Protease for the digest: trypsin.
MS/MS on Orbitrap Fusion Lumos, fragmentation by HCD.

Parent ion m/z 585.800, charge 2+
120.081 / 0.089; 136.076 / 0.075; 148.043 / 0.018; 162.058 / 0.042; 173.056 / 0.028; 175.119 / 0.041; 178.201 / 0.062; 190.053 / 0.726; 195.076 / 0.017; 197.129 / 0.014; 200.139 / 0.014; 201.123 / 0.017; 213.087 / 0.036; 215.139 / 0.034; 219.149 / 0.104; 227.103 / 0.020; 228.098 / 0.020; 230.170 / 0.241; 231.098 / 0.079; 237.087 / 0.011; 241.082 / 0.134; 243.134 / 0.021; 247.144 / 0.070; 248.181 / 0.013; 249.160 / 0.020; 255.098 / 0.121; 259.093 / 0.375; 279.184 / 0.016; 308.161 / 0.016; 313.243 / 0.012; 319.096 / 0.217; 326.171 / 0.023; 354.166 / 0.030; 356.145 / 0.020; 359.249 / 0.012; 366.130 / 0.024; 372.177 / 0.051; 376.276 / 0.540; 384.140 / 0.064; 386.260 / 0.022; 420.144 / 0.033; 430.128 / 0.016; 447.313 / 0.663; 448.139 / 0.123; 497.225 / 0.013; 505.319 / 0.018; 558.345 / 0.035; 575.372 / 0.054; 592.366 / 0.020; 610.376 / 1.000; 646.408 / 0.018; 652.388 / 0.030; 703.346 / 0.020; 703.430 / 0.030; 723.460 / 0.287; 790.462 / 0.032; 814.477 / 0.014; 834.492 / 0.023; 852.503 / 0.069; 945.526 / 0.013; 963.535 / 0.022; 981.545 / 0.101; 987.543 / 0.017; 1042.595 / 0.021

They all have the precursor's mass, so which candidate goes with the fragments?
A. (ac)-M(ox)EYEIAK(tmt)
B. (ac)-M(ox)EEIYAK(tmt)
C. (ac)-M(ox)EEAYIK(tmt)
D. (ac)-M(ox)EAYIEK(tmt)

(ac)-M(ox)EEIYAK(tmt), listed as B. Per candidate, the matched b and y ions number 6 for A, 9 for B, 7 for C and 6 for D.

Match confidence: near certain
Matched peaks: 136.076 Imm-Y, 162.058 a1, 190.053 b1, 215.139 EI-CO internal, 230.170 intact tag, 231.098 EE-CO internal, 241.082 EE-H2O internal, 243.134 EI internal, 255.098 b2-CH4SO, 259.093 EE internal, 319.096 b2, 354.166 EEI-H2O internal, 359.249 y1-NH3, 372.177 EEI internal, 376.276 y1, 384.140 b3-CH4SO, 420.144 a3, 430.128 b3-H2O, 447.313 y2, 448.139 b3, 497.225 b4-CH4SO, 592.366 y3-H2O, 610.376 y3, 723.460 y4, 834.492 y5-H2O, 852.503 y5, 963.535 y6-H2O, 981.545 y6